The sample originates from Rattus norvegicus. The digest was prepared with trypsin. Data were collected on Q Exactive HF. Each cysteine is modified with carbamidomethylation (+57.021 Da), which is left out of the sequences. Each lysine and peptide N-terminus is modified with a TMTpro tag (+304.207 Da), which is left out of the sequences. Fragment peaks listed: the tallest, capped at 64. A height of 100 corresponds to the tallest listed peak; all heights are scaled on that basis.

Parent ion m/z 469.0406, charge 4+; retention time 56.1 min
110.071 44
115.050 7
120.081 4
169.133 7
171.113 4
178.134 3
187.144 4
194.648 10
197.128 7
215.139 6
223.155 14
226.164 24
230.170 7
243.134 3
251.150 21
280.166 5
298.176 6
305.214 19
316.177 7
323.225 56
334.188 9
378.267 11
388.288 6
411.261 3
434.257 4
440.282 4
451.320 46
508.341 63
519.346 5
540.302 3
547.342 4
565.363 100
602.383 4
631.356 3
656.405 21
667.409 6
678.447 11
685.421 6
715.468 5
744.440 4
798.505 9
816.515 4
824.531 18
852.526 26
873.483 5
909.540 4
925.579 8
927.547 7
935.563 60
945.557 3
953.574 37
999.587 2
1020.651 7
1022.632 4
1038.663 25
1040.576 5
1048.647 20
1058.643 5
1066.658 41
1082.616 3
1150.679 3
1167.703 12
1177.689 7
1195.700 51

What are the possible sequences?
HLTPVTLELGGK
Chance of being right: 99%
Runners-up: -

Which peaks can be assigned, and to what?
H immonium: 110.071
internal-GG: 115.050
internal-PV-CO: 169.133
internal-LG: 171.113
internal-LT-CO: 187.144
internal-PV: 197.128
internal-LT: 215.139
y1++: 226.164
internal-LE: 243.134
internal-TPV-H2O: 280.166
internal-TPV: 298.176
tag ion: 305.214
internal-LTPV: 411.261
y1: 451.320
y2: 508.341
internal-PVTLE: 540.302
y3: 565.363
b3: 656.405
y4: 678.447
a5: 824.531
b5: 852.526
a6: 925.579
b6-H2O: 935.563
b6: 953.574
a7: 1038.663
b7-H2O: 1048.647
b7: 1066.658
a8: 1167.703
b8-H2O: 1177.689
b8: 1195.700

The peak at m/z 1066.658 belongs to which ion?
mz=1066.658; ion=b7; description=the first 7 residues (HLTPVTL), charge 1+

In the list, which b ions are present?
b3, b5, b6, b7 and b8.

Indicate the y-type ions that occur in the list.
y1, y2, y3 and y4.

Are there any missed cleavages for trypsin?
The peptide contains none.